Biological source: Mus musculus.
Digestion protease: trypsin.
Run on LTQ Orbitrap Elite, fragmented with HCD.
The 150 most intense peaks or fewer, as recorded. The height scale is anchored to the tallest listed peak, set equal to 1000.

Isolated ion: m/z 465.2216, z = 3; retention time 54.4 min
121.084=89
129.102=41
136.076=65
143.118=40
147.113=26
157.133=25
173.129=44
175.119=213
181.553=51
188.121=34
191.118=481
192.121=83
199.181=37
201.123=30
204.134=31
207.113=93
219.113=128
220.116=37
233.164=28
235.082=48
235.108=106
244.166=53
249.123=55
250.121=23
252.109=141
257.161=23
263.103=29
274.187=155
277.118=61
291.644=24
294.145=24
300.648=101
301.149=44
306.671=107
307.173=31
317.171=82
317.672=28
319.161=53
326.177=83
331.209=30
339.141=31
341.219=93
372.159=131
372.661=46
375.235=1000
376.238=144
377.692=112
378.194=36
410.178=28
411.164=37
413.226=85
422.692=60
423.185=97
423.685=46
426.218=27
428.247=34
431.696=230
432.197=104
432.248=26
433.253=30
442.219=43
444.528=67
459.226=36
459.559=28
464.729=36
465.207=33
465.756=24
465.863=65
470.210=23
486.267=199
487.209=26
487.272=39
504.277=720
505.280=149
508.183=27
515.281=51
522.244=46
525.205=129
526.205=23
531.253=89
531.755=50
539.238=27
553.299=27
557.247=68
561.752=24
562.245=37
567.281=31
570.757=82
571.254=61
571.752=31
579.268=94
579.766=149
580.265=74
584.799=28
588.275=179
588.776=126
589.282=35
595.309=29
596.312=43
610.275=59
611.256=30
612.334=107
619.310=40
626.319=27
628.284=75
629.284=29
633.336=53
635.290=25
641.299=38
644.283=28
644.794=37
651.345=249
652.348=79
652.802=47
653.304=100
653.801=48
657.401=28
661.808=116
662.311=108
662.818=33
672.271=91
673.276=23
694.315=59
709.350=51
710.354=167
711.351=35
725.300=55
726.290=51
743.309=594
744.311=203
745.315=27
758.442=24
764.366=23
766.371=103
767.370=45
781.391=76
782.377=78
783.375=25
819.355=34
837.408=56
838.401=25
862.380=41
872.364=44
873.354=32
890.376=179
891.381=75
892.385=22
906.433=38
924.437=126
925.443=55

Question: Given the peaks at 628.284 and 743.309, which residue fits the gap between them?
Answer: Between the peaks lies a gap of 115.025, matching aspartate (D), for which the residue mass is 115.027.

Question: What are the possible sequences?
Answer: AFNHSADFETVR
How sure: 0.99

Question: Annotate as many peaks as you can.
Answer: 173.129 int. TV-CO, 175.119 y1, 188.121 y3++, 191.118 a2, 192.121 a2 isotope, 201.123 int. TV, 219.113 b2, 220.116 b2 isotope, 235.108 int. DF-CO, 249.123 int. FE-CO, 252.109 int. NH, 257.161 y2-NH3, 263.103 int. DF, 274.187 y2, 277.118 int. FE, 317.171 y5-H2O++, 317.672 y5-H2O++ isotope, 326.177 y5++, 339.141 int. NHS, 372.159 b7++, 372.661 b7++ isotope, 375.235 y3, 376.238 y3 isotope, 410.178 int. NHSA, 411.164 int. HSAD, 442.219 a4, 470.210 b4, 486.267 y4-H2O, 487.272 y4-H2O isotope, 504.277 y4, 505.280 y4 isotope, 522.244 y9-H2O++, 531.253 y9++, 531.755 y9++ isotope, 539.238 b5-H2O, 557.247 b5, 579.268 y10-H2O++, 579.766 y10-NH3++, 580.265 y10-NH3++ isotope, 588.275 y10++, 588.776 y10++ isotope, 589.282 y10++ 2nd isotope, 610.275 b11++, 611.256 b6-NH3, 628.284 b6, 629.284 b6 isotope, 633.336 y5-H2O, 651.345 y5, 652.348 y5 isotope, 652.802 y11-H2O++, 661.808 y11++, 662.311 y11++ isotope, 662.818 y11++ 2nd isotope, 725.300 b7-H2O, 726.290 b7-NH3, 743.309 b7, 744.311 b7 isotope, 745.315 b7 2nd isotope, 766.371 y6, 767.370 y6 isotope, 837.408 y7, 862.380 a8, 872.364 b8-H2O, 873.354 b8-NH3, 890.376 b8, 891.381 b8 isotope, 892.385 b8 2nd isotope, 906.433 y8-H2O, 924.437 y8, 925.443 y8 isotope